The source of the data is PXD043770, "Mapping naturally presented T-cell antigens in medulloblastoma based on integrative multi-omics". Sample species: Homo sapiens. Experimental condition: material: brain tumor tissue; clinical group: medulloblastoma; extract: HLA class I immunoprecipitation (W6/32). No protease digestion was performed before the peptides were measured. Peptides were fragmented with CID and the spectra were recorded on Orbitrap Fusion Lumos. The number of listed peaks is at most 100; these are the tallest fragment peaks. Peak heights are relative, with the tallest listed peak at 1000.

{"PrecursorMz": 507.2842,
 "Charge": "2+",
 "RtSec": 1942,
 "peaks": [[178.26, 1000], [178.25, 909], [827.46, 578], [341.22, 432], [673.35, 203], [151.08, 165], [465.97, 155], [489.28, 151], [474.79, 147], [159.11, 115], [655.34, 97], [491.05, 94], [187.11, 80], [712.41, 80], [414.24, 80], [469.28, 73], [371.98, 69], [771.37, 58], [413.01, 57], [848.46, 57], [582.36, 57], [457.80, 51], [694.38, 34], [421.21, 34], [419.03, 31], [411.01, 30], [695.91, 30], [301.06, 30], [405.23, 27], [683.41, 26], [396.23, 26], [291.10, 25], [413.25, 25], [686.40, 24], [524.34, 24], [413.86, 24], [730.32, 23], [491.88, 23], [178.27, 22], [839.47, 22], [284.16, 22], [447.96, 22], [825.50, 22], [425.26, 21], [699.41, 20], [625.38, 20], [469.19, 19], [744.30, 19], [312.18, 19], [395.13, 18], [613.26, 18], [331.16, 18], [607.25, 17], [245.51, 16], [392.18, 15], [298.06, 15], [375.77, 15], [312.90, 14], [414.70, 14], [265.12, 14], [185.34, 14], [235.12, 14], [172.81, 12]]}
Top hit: SVGSTLQPPK (prob. 0.99)
Mass error: -1.4 ppm | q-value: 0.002 | Precursor neutral mass: 1012.554 Da | Residues whose order the peaks leave open: S1-V2, G3-S4, P8-K10
Annotation: 159.11 a2, 187.11 b2, 331.16 b4, 341.22 y3, 405.23 y8-H2O++, 414.24 y8++, 469.28 y4, 582.36 y5, 655.34 b7-H2O, 673.35 b7, 683.41 y6, 827.46 y8